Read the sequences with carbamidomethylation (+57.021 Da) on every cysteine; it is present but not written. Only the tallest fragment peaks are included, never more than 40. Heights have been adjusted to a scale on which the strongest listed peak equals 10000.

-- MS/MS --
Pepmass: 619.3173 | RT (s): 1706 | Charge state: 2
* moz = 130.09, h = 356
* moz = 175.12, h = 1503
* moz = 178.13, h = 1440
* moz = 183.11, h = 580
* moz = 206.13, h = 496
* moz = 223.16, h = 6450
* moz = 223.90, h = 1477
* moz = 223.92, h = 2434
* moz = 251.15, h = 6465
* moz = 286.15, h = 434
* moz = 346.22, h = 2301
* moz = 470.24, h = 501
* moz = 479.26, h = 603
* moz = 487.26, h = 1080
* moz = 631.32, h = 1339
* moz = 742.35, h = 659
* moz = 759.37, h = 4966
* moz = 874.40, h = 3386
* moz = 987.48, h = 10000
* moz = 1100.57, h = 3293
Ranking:
1. HLLDQGSPSQR	firm, 99%
Mods: none
Molecular formula: C51H84N18O18
Mass error: -0.8 ppm
Protein's organism: Cajanus cajan
Measured neutral mass: 1236.620 Da
Order not fixed by the main ion series: G6-S7, P8-Q10
Annotated peaks:
  987.48 y9
  251.15 b2
  223.16 a2
  759.37 y7
  874.40 y8
  1100.57 y10
  346.22 b3-H2O
  175.12 y1
  631.32 y6
  487.26 y4
  742.35 y7-NH3
  479.26 b4
  470.24 y4-NH3
  286.15 y2-NH3

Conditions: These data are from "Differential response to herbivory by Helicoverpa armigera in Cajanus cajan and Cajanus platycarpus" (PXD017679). Species of origin: Cajanus cajan. The peptides come from proteins digested with trypsin. Data acquired on Q Exactive HF.